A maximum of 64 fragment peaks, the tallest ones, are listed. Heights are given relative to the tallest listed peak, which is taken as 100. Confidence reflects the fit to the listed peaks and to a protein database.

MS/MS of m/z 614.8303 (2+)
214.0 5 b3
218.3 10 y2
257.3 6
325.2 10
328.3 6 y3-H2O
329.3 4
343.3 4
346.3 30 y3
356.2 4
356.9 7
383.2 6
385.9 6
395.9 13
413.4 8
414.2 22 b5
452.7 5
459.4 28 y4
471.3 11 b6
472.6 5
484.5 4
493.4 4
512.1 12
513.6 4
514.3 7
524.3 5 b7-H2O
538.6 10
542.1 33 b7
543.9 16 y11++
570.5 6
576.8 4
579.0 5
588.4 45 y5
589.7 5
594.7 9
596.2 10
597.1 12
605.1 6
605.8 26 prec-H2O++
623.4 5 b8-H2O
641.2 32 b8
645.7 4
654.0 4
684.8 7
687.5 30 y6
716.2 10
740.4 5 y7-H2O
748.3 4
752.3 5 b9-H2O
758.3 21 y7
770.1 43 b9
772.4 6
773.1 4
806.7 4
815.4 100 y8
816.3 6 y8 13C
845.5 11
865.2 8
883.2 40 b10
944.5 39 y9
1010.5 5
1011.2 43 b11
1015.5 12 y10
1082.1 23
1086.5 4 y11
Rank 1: AAAAEGAVELQAK (99%)
Molecular formula: C52H89N15O19
Cleavages seen: 10 of 12
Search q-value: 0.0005
Protein match: Peptidyl-prolyl cis-trans isomerase (Os01g0284700, A0A0P0V1A9)
Taxon: Oryza sativa
Precursor neutral mass: 1227.646 Da
Order not fixed by the main ion series: A12-K13

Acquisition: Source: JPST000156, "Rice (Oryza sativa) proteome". Sample organism: Oryza sativa. Conditions of this sample: material: undifferentiated cultured cells; extract: tryptic digest; fraction: SCX fraction 1. Enzyme: trypsin. Instrument used: LTQ Orbitrap. Fragment m/z values are accurate only to about 0.5.